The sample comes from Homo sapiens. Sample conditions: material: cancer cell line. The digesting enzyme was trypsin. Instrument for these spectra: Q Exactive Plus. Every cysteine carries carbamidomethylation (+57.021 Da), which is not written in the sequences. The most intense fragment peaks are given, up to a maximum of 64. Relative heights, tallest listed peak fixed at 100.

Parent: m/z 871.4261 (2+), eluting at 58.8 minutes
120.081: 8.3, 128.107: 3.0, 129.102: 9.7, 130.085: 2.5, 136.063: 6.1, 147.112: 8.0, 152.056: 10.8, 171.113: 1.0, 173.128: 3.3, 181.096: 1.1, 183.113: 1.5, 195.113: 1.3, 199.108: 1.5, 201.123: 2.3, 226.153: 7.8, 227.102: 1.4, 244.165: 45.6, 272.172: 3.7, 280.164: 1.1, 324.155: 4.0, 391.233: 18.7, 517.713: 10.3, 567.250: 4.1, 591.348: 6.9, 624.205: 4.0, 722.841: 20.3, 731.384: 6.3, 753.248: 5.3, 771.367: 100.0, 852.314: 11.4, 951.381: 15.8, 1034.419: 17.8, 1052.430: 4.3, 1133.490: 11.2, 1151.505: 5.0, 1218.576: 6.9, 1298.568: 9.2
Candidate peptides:
#1 VTPPEGY(ph)EVVTVFPK - 0.99
Molecular formula: C79H121N16O26P; Calculated mass: 1740.8376 Da; Matched intensity: 79%; Cleavages seen: 8 of 14; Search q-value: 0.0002; Taxon: Homo sapiens; Observed mass: 1740.838 Da; Residues whose order the peaks leave open: V1-T2, P4-E5, G6-V9, T11-V12
Fragment ions: 120.081 imm. F; 129.102 y1-H2O; 130.085 y1-NH3; 147.112 y1; 171.113 internal TP-CO; 173.128 a2; 181.096 internal TP-H2O; 183.113 b2-H2O; 195.113 internal PP; 199.108 internal TP; 201.123 b2; 226.153 y2-H2O; 227.102 internal PE; 244.165 y2; 280.164 b3-H2O; 324.155 internal PPE; 391.233 y3; 591.348 y5; 624.205 internal PPEGY(ph); 722.841 y12²⁺; 753.248 internal PPEGY(ph)E; 771.367 y13²⁺; 1034.419 b9-H2O; 1052.430 b9; 1133.490 b10-H2O; 1151.505 b10; 1218.576 y10